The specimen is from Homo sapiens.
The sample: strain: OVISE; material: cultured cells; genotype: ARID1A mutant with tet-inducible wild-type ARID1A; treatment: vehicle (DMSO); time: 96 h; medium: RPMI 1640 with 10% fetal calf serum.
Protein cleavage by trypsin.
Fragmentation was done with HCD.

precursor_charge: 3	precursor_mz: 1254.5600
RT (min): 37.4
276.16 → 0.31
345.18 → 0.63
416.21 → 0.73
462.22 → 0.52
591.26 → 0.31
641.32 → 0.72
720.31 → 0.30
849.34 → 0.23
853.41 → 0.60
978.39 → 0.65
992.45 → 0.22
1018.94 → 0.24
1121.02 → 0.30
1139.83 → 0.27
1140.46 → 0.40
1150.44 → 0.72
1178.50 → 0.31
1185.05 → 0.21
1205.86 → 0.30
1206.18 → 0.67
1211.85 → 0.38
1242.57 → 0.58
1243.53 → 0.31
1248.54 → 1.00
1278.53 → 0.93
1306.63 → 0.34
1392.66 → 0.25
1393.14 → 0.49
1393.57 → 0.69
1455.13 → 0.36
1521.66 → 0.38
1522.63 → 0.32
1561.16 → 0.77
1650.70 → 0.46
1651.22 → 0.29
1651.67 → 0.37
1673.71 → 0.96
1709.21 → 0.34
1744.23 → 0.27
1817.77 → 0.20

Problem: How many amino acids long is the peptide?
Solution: Length: 32 residues.

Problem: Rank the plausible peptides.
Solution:
* KTDAPQPDVKEEEEEKEEEKDKGDEEEEGEEK (99%)

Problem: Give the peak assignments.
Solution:
* 276.16 = y2
* 345.18 = b3
* 416.21 = b4
* 462.22 = y4
* 591.26 = y5
* 641.32 = b6
* 720.31 = y6
* 849.34 = y7
* 853.41 = b8
* 978.39 = y8
* 1018.94 = y17++
* 1121.02 = b19++
* 1139.83 = y29+++
* 1150.44 = y10
* 1185.05 = b20++
* 1211.85 = y31+++
* 1242.57 = b21++
* 1248.54 = p-H2O+++
* 1278.53 = y11
* 1306.63 = b22++
* 1392.66 = b24++
* 1393.57 = y12
* 1455.13 = y24++
* 1521.66 = y13
* 1561.16 = y26++
* 1650.70 = y14
* 1673.71 = y28++